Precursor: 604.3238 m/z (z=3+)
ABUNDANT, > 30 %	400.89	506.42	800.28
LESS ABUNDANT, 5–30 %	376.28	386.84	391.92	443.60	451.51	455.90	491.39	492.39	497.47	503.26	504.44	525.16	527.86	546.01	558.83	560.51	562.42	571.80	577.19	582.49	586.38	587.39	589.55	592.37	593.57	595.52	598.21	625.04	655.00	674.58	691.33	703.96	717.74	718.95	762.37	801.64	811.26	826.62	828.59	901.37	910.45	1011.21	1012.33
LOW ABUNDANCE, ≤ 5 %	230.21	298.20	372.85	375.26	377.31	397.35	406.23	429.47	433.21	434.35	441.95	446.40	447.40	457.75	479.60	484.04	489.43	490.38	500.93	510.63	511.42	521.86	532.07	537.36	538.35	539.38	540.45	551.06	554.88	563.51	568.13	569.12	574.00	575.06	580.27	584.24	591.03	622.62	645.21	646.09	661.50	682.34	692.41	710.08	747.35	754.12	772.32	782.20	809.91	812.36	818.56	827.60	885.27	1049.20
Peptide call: [TMT6plex]-M[Oxidation]GFTEVTPVTGASLR - 99%
Mods: a TMT 6/10/11-plex tag on the N-terminus and oxidation on M1
Monoisotopic mass: 1809.9498 Da
Precursor mass error: -0.1 ppm
Share of listed intensity explained: 40%
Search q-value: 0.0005
Protein: Double-stranded RNA-specific adenosine deaminase (ADAR, P55265)
Residues: 802-816
Residues whose order the peaks leave open: G2-T4, P8-T10, G11-A12, L14-R15
What each peak is:
| m/z | ion |
|---|---|
| 375.26 | y3 |
| 400.89 | y8++ |
| 451.51 | y9++ |
| 503.26 | y5 |
| 504.44 | y5 iso1 |
| 506.42 | b7++ |
| 655.00 | b10++ |
| 682.34 | b4 |
| 717.74 | y14++ |
| 762.37 | b13++ |
| 800.28 | y8 |
| 811.26 | b5 |
| 812.36 | b5 iso1 |
| 901.37 | y9 |
| 910.45 | b6 |
| 1011.21 | b7 |
| 1012.33 | b7 iso1 |

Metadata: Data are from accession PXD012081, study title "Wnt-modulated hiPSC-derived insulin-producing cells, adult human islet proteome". Origin (species): Homo sapiens. Sample details: run type: fraction series; material: hiPSC-derived pancreatic endocrine cells and adult pancreatic islets (mixed in TMT pool); extract: basic pH reversed-phase peptide fraction. The peptides result from digestion with trypsin. Fragment spectra were generated by CID and measured on Orbitrap Fusion. Fragment m/z values are accurate only to about 0.5.